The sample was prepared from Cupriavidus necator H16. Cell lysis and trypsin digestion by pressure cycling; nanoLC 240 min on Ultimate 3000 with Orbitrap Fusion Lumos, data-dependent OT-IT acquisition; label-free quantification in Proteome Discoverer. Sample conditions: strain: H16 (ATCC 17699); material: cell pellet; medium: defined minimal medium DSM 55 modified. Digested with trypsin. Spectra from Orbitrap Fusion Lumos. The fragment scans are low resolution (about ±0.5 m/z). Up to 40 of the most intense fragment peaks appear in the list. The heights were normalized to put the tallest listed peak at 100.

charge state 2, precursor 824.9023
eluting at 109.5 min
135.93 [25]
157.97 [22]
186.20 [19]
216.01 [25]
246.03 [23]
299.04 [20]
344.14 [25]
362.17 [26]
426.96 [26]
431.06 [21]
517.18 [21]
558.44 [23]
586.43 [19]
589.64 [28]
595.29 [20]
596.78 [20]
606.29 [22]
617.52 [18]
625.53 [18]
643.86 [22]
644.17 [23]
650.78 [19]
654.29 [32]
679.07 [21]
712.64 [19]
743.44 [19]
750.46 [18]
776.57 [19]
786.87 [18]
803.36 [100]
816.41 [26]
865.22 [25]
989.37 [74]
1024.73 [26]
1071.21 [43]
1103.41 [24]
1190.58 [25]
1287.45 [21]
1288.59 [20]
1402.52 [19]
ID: VFDPSNGEPFAEIAR
Conf.: 0.99
Elemental formula: C74H109N19O24 | Precursor error: +0.5 ppm | Matched intensity: 41% | Cleavages seen: 7 of 14 | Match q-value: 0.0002 | Protein: Aldehyde dehydrogenase family protein (H16_A0745, Q0KDM8) | Residues: 22-36 | Observed mass: 1647.790 Da
Peak labels: 157.97 y_1-NH3, 246.03 y_2, 344.14 b_3-H2O, 362.17 b_3, 431.06 a_4, 644.17 y_12++, 803.36 y_7, 989.37 y_9, 1103.41 y_10, 1190.58 y_11, 1287.45 y_12, 1288.59 y_12 iso1, 1402.52 y_13